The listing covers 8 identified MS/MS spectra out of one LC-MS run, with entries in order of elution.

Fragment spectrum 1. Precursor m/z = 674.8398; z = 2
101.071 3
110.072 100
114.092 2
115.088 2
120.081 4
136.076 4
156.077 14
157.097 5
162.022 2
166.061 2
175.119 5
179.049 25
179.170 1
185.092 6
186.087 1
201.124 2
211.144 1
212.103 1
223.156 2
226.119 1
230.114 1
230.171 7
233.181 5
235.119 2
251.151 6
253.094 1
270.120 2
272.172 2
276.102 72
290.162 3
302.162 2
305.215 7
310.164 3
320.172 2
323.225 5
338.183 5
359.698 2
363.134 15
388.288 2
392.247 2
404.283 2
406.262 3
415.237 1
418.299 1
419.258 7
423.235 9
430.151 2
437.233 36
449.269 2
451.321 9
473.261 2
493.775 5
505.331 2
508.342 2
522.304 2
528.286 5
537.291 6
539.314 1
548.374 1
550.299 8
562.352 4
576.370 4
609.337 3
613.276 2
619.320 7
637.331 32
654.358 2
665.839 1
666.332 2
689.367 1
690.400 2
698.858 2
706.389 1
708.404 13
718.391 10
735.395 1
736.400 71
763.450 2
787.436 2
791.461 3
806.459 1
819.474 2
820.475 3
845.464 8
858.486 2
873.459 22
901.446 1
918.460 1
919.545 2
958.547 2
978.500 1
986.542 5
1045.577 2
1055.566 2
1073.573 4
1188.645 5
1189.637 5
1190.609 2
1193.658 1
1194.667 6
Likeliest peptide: (tmtpro)-NMSVHLSPC(cam)
Match confidence: 99%
Ion assignments:
* 110.072 = immonium H
* 276.102 = y2
* 736.400 = b4
* 437.233 = b5^2+
* 637.331 = b3
* 179.049 = y1
* 873.459 = b5
* 363.134 = y3
* 708.404 = a4
* 718.391 = b4-18
* 845.464 = a5
* 550.299 = b2
* 419.258 = b1
* 305.215 = intact tag
* 619.320 = b3-18
* 251.151 = internal HL
* 185.092 = internal SP
* 537.291 = b7^2+
* 493.775 = b6^2+
* 986.542 = b6
* 157.097 = internal SP-28
* 528.286 = b7-18^2+
* 338.183 = internal HLS
* 1073.573 = b7
* 609.337 = a3
* 223.156 = internal HL-28
* 613.276 = y5
* 1045.577 = a7
* 958.547 = a6
* 1055.566 = b7-18
* 320.172 = internal HLS-18
* 201.124 = internal LS
* 522.304 = a2
* 665.839 = p-18^2+

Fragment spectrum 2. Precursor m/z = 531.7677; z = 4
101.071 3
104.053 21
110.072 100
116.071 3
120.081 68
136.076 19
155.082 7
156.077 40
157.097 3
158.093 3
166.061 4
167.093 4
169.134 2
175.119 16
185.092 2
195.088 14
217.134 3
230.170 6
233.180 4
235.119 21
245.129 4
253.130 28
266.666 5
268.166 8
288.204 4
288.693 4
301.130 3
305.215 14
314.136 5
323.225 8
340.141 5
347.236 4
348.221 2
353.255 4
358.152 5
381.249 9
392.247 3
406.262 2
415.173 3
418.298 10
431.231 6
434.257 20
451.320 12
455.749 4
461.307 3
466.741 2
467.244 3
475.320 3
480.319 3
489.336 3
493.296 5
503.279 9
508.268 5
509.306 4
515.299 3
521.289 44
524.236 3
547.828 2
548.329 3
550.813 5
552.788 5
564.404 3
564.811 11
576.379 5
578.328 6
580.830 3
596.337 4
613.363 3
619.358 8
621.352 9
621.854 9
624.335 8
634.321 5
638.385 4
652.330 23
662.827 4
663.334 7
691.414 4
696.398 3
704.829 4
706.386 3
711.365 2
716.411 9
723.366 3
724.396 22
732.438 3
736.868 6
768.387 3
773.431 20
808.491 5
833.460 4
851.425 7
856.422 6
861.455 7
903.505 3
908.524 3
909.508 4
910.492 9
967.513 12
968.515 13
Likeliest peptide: (tmtpro)-ESMFGYHGHGPSPFLR isolated at M+1
Match confidence: 99%
Ion assignments:
* 110.072 = immonium H
* 120.081 = immonium F
* 521.289 = b2
* 652.330 = b3
* 104.053 = immonium M
* 773.431 = y7
* 434.257 = b1
* 136.076 = immonium Y
* 175.119 = y1
* 305.215 = intact tag
* 195.088 = internal HG
* 968.515 = y9 isotope
* 967.513 = y9
* 910.492 = y8
* 503.279 = b2-18
* 716.411 = y6
* 624.335 = a3
* 619.358 = y5
* 663.334 = y12^2+ isotope
* 155.082 = internal GP
* 856.422 = b5
* 552.788 = y10^2+
* 266.666 = y4^2+
* 358.152 = internal GYH
* 634.321 = y11^2+
* 493.296 = a2
* 662.827 = y12^2+
* 167.093 = internal HG-28
* 288.204 = y2
* 455.749 = y8^2+
* 245.129 = internal PF
* 301.130 = internal YH
* 158.093 = y1-17
* 415.173 = internal GYHG
* 217.134 = internal PF-28
* 515.299 = y4-17
* 157.097 = internal PS-28
* 185.092 = internal PS
* 406.262 = a1

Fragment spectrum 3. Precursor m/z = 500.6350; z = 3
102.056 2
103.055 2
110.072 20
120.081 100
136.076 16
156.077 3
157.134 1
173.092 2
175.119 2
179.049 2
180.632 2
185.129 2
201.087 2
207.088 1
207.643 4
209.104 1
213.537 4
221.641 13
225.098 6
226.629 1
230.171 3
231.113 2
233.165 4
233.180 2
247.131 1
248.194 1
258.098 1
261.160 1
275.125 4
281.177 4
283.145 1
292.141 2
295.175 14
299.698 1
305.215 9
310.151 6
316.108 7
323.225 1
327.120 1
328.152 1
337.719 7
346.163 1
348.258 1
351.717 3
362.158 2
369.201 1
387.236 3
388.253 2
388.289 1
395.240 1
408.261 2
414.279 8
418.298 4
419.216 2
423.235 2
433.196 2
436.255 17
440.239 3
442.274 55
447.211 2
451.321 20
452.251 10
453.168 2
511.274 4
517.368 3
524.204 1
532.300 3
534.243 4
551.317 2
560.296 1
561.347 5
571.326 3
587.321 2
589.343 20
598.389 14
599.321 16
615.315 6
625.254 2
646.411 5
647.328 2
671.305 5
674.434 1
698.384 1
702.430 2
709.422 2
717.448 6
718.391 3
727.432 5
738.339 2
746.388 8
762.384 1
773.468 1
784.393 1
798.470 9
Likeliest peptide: (tmtpro)-HFIAEFK(tmtpro)
Match confidence: 95%
Ion assignments:
* 120.081 = immonium F
* 442.274 = b1
* 451.321 = y1
* 110.072 = immonium H
* 589.343 = b2
* 295.175 = b2^2+
* 598.389 = y2
* 221.641 = b1^2+
* 798.470 = y4
* 305.215 = intact tag
* 414.279 = a1
* 727.432 = y3
* 561.347 = a2
* 233.165 = internal FI-28
* 351.717 = b3^2+
* 387.236 = b4^2+
* 702.430 = b3
* 709.422 = y3-18
* 201.087 = internal AE
* 102.056 = immonium E
* 173.092 = internal AE-28
* 185.129 = internal IA
* 773.468 = b4
* 674.434 = a3
* 261.160 = internal FI
* 299.698 = y2^2+
* 157.134 = internal IA-28

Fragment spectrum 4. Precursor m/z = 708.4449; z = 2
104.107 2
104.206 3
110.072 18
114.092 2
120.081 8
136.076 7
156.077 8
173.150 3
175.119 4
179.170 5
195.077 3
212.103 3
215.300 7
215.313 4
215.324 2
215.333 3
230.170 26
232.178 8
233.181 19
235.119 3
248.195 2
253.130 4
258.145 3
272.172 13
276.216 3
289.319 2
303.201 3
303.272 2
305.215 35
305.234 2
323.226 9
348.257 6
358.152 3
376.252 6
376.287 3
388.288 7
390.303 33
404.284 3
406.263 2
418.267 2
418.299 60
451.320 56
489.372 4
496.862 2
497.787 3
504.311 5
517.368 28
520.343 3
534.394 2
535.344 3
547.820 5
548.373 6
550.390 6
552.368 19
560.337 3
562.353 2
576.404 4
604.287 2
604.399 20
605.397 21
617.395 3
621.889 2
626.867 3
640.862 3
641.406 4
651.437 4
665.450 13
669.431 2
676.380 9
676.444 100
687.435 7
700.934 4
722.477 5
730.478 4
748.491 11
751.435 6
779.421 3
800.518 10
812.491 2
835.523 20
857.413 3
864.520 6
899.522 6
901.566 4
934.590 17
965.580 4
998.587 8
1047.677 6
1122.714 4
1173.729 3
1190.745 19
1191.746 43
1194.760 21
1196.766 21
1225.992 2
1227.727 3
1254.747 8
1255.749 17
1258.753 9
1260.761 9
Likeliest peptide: (tmtpro)-IVSM(ox)LTK(tmtpro)
Match confidence: 99%
Ion assignments:
* 676.444 = p-64^2+
* 418.299 = b1
* 451.320 = y1
* 305.215 = intact tag
* 390.303 = a1
* 517.368 = b2
* 604.399 = b3
* 835.523 = y5-64
* 552.368 = y2
* 934.590 = y6-64
* 665.450 = y3
* 748.491 = y4-64
* 800.518 = b5-64
* 998.587 = y6
* 687.435 = b4-64
* 899.522 = y5
* 751.435 = b4
* 864.520 = b5
* 489.372 = a2
* 901.566 = b6-64
* 576.404 = a3
* 535.344 = y2-17
* 812.491 = y4

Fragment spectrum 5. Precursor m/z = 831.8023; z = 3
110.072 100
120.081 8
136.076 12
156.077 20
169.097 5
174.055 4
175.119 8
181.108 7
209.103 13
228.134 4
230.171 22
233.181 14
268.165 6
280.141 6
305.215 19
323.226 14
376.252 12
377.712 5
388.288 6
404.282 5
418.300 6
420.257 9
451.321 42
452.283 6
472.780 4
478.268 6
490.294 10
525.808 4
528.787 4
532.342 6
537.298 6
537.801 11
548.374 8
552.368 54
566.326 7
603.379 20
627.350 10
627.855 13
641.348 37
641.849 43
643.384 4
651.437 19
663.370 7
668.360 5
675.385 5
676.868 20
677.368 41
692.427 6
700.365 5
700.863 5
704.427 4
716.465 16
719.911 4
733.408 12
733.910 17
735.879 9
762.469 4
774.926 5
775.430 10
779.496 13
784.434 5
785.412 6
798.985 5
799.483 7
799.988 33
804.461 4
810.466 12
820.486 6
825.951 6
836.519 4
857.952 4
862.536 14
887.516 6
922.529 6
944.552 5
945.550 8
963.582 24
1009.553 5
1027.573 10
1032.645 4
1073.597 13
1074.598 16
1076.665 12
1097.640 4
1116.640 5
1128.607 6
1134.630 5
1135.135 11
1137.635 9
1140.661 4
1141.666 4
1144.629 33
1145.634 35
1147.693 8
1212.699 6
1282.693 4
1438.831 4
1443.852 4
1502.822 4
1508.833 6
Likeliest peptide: (tmtpro)-ANLLNNEAHAITM(ox)QVTK(tmtpro) isolated at M+1
Match confidence: 99%
Ion assignments:
* 110.072 = immonium H
* 552.368 = y2
* 641.849 = b9^2+ isotope
* 451.321 = y1
* 677.368 = b10^2+ isotope
* 641.348 = b9^2+
* 1145.634 = b8 isotope
* 1144.629 = b8
* 963.582 = y6-64
* 603.379 = b3
* 676.868 = b10^2+
* 651.437 = y3
* 305.215 = intact tag
* 733.910 = b11^2+ isotope
* 716.465 = b4
* 1074.598 = b7 isotope
* 862.536 = y5-64
* 779.496 = y4
* 1073.597 = b7
* 376.252 = b1
* 733.408 = b11^2+
* 1076.665 = y7-64
* 490.294 = b2
* 775.430 = y11^2+ isotope
* 1027.573 = y6
* 945.550 = b6 isotope
* 280.141 = internal AHA
* 668.360 = b10-17^2+
* 774.926 = y11^2+
* 1116.640 = a8
* 944.552 = b6
* 1141.666 = y7 isotope
* 762.469 = y4-17
* 1140.661 = y7

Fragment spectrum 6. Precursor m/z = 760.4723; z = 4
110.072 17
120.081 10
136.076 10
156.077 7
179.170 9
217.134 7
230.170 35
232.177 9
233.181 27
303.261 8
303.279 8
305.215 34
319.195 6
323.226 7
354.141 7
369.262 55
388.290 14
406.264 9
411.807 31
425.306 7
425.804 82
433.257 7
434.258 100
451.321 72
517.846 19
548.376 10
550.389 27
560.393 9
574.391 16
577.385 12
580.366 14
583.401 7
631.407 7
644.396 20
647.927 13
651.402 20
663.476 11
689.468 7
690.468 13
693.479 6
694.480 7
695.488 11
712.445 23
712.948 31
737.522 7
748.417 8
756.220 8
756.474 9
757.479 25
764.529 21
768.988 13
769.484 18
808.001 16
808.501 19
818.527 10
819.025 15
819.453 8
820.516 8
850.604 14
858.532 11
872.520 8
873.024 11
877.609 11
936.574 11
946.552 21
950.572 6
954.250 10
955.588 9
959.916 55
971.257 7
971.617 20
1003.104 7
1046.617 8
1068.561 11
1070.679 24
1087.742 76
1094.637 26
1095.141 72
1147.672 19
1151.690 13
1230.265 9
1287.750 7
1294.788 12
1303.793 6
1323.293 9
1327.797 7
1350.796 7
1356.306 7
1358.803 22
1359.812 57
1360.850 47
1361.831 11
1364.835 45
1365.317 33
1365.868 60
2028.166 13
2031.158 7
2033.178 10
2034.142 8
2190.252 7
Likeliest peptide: (tmtpro)-K(tmtpro)IPSLFEIVVRPTGQLAEK(tmtpro) isolated at M+1
Match confidence: 99%
Ion assignments:
* 425.804 = b2^2+
* 451.321 = y1
* 1095.141 = y17^2+ isotope
* 369.262 = b1^2+
* 305.215 = intact tag
* 712.948 = b7^2+ isotope
* 1094.637 = y17^2+
* 712.445 = b7^2+
* 651.402 = y3
* 1147.672 = y8
* 517.846 = b4^2+
* 808.501 = y12^2+ isotope
* 769.484 = b8^2+ isotope
* 808.001 = y12^2+
* 574.391 = b5^2+
* 819.025 = b9^2+ isotope
* 580.366 = y2
* 850.604 = b2
* 768.988 = b8^2+
* 647.927 = b6^2+
* 873.024 = y13^2+ isotope
* 120.081 = immonium F
* 818.527 = b9^2+
* 872.520 = y13^2+
* 737.522 = b1

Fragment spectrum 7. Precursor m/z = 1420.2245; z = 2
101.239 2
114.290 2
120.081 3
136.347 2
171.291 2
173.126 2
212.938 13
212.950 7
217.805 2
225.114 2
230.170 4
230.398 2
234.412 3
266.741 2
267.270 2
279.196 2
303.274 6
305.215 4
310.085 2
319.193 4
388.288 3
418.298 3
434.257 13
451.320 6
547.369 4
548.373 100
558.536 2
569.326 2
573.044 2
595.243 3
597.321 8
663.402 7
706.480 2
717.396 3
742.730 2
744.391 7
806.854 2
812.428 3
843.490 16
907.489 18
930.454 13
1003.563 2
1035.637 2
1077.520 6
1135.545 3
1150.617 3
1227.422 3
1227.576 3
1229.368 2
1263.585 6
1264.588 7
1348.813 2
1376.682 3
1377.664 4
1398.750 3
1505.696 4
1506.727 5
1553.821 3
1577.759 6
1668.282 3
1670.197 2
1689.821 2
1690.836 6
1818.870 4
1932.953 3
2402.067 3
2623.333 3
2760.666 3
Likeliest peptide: (tmtpro)-EYFGEFGEIEAIELPM(ox)DPK(tmtpro) isolated at M+1
Match confidence: 98%
Ion assignments:
* 548.373 = y2
* 907.489 = y5
* 843.490 = y5-64
* 930.454 = b5
* 434.257 = b1
* 597.321 = b2
* 744.391 = b3
* 663.402 = y3
* 1264.588 = b8 isotope
* 451.320 = y1
* 1263.585 = b8
* 1077.520 = b6
* 1690.836 = b12 isotope
* 1818.870 = b13
* 305.215 = intact tag
* 120.081 = immonium F
* 1376.682 = b9
* 569.326 = a2
* 1689.821 = b12

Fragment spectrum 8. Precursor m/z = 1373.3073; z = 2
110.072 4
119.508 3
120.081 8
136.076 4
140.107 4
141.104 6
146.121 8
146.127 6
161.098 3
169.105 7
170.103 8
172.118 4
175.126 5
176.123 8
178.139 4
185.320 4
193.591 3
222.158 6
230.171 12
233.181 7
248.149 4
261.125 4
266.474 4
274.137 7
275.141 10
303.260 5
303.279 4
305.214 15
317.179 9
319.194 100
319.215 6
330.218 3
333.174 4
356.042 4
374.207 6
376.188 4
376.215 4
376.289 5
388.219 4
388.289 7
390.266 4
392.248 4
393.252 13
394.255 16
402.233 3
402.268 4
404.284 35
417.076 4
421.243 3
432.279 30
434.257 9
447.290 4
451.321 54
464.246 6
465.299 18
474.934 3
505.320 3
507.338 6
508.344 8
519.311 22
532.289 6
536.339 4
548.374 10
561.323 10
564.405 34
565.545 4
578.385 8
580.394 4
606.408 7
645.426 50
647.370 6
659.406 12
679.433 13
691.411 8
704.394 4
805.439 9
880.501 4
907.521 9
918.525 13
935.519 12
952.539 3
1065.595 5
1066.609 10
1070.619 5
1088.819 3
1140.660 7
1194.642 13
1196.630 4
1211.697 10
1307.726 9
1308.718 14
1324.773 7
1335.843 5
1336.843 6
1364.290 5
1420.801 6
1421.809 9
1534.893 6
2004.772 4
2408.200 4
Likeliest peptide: (tmtpro)-VDQGTLFELILAANYLDIK(tmtpro) isolated at M+1
Match confidence: 90%
Ion assignments:
* 451.321 = y1
* 404.284 = b1
* 564.405 = y2
* 519.311 = b2
* 305.214 = intact tag
* 1308.718 = b9 isotope
* 679.433 = y3
* 918.525 = b6
* 1194.642 = b8
* 1211.697 = y8
* 805.439 = b5
* 1421.809 = b10 isotope
* 1307.726 = b9
* 120.081 = immonium F
* 1140.660 = y7
* 1324.773 = y9
* 647.370 = b3
* 1420.801 = b10
* 376.289 = a1
* 1065.595 = b7
* 1364.290 = p-17^2+
* 136.076 = immonium Y
* 704.394 = b4

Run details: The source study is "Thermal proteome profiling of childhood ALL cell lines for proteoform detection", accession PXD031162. The sample was taken from Homo sapiens. Thermal proteome profiling of 20 childhood B cell precursor acute lymphoblastic leukemia cell lines was used to detect functional proteoform groups from peptide melting curves and to link proteoform thermal stability to drug sensitivity. Each TMTpro 16-plex set combines eight heating temperatures (41–63 °C) of two cell lines and was deeply fractionated by HiRIEF before LC-MS/MS. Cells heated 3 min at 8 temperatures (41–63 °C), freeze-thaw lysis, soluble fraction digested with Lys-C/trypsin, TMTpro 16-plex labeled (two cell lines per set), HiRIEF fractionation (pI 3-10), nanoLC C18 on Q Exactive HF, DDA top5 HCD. Sample details: material: cells; health: childhood B cell precursor acute lymphoblastic leukemia; extract: soluble protein after heat treatment; fraction: 55. Proteins were proteolysed with trypsin. Which instrument and fragmentation? Q Exactive HF and HCD.